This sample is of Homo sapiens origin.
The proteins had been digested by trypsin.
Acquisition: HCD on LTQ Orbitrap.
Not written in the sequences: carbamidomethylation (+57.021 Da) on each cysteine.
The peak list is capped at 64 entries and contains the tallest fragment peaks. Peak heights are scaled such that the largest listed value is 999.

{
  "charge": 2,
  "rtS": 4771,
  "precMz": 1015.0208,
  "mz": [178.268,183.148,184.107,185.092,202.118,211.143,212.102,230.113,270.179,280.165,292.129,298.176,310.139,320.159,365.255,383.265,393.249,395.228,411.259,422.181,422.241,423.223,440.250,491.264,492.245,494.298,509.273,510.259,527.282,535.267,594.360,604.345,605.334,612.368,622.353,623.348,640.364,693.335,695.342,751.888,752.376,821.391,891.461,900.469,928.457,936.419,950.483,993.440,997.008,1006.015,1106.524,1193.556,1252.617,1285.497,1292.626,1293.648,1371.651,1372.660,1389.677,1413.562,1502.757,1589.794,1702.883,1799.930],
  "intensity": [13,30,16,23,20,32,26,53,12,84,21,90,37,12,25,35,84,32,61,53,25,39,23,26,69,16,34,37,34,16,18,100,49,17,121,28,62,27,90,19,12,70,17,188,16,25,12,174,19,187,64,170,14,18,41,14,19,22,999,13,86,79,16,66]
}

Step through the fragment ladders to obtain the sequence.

The precursor, m/z 1015.0208 with charge state 2+, has neutral mass 2028.027 Da.

Reading from the C-terminal end, the y series starts at water plus a proton (19.018):
y? 422.181: +403.163 = an unread stretch
y? 535.267: +113.086 = L/I
y? 693.335: +158.068 = a gap that may be A + S, or G + T (this step gives no order)
y? 821.391: +128.056 = Q
y? 936.419: +115.028 = D
y? 993.440: +57.021 = G
y? 1106.524: +113.084 = L/I
y? 1193.556: +87.032 = S
y? 1292.626: +99.070 = V
y? 1389.677: +97.051 = P
y? 1502.757: +113.080 = L/I
y? 1589.794: +87.037 = S
y? 1702.883: +113.089 = L/I
y? 1799.930: +97.047 = P
The whole peptide (MH+) lies 229.10 above the last y ion, matching a gap that may be Q + T (this step gives no order)

From a start of one proton (1.007), the b ions read from the N-terminal end:
b2 230.113: +229.106 = a gap that may be Q + T (this step gives no order)
b4 440.250: +210.137 = a gap that may be L/I + P (this step gives no order)
b5 527.282: +87.032 = S
b6 640.364: +113.082 = L/I

Together the steps give [229.106 Da]PLSLPVSLGDQ[158.068 Da]L[403.163 Da], with each open stretch written as its mass. L stands for leucine or isoleucine, which have the same mass.

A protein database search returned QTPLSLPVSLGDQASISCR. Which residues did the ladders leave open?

QT weighs 229.106, for the gap of 229.106.
AS weighs 158.069, for the gap of 158.068.
SC[Carbamidomethyl]R weighs 403.164, for the gap of 403.163.
The whole peptide comes to 2028.031 Da, against 2028.027 measured.

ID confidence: 0.99
Assignments:
183.148 → int(PL-28)
202.118 → a2
211.143 → int(PL)
212.102 → b2-18
230.113 → b2
280.165 → int(PLS-18)
298.176 → int(PLS)
310.139 → b3-17
411.259 → int(PLSL)
422.181 → y3
422.241 → b4-18
423.223 → b4-17
440.250 → b4
509.273 → b5-18
510.259 → b5-17
527.282 → b5
535.267 → y4
612.368 → a6
622.353 → b6-18
640.364 → b6
693.335 → y6
695.342 → y13(2+)
751.888 → y14(2+)
821.391 → y7
891.461 → y17-18(2+)
900.469 → y17(2+)
936.419 → y8
993.440 → y9
1006.015 → precursor-18(2+)
1106.524 → y10
1193.556 → y11
1292.626 → y12
1372.660 → y13-17
1389.677 → y13
1502.757 → y14
1589.794 → y15
1702.883 → y16
1799.930 → y17